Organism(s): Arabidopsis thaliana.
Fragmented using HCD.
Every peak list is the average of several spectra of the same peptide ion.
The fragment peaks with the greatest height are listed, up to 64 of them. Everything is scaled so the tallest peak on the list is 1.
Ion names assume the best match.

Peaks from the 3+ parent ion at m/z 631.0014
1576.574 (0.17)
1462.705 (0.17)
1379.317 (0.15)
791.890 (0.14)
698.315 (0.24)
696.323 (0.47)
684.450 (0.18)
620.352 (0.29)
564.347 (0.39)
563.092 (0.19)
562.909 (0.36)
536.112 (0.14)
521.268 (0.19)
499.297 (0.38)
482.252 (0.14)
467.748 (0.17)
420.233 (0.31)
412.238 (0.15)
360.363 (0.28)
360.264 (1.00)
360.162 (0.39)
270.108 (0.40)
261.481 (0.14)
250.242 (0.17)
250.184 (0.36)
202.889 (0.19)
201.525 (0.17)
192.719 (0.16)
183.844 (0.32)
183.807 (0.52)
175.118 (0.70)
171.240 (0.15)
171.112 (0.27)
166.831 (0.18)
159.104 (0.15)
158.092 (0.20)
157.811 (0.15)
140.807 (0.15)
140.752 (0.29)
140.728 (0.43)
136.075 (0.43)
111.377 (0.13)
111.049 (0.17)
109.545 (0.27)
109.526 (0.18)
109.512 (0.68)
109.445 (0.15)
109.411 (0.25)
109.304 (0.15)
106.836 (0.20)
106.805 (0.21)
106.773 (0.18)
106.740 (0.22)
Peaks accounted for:
ion	m/z
y_1	175.118
y_5	499.297
b_1	420.233
b_3	620.352
y_1-NH3	158.092
Possible peptides:
#1 [iTRAQ8plex]-N[Deamidated]TVPGDVSAM[Oxidation]VPGGIR (confidence 0.90)
Modified residues: an iTRAQ 8-plex tag on the N-terminus, deamidation on N1 and oxidation on M10
Chemical formula: C73[13C]7H135N22[15N]O27S
Explained intensity: 13%